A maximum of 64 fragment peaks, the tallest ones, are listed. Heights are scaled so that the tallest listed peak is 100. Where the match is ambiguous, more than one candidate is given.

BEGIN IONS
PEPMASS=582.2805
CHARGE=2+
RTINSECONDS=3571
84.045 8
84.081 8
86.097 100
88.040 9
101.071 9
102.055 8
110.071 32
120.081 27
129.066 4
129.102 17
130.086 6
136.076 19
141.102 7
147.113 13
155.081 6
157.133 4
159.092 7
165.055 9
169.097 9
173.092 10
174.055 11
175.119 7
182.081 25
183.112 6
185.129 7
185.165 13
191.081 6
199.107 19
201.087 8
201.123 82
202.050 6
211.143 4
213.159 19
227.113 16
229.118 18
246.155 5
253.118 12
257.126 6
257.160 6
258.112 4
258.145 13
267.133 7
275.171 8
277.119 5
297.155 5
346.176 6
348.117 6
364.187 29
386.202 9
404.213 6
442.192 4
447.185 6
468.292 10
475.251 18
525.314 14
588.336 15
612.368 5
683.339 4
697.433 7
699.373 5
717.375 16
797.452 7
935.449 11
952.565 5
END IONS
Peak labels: 147.11 is y1, 275.17 is y2, 404.21 is y3, 475.25 is y4, 588.34 is y5, 717.38 is y6, 935.45 is y7, 229.12 is b2, 447.19 is b3, 129.10 is y1-18, 130.09 is y1-17, 257.16 is y2-18, 258.15 is y2-17, 386.20 is y3-18, 699.37 is y6-18, 88.04 is a1, 201.12 is a2, 157.13 is internal-LA-28, 173.09 is internal-AE-28, 185.13 is internal-LA, 201.09 is internal-AE, 348.12 is internal-W[Dioxidation]E, 84.05 is immonium E-18, 84.08 is immonium K-17, 86.10 is immonium L/I, 101.07 is immonium Q, 102.06 is immonium E, 159.09 is immonium W
Rank 1: DLW[Dioxidation]ELAEQK
Chance of being right: 90%
Elemental formula: C51H78N12O19 | Theoretical neutral mass: 1162.5506 Da | Mass error: -3.6 ppm | Matched intensity: 53% | Backbone bonds with an ion: 7 of 8 | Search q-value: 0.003 | Organism: Bos taurus | Order not shown by the fragments: D1-L2

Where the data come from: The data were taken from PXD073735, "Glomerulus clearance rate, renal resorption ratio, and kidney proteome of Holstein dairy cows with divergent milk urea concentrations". The sample was sourced from Bos taurus. Conditions of this sample: strain: German Holstein; material: kidney cortex and medulla; medium: total mixed ration, 15% crude protein. Proteins were subjected to digestion with trypsin. Mass spectrometer: Q Exactive HF.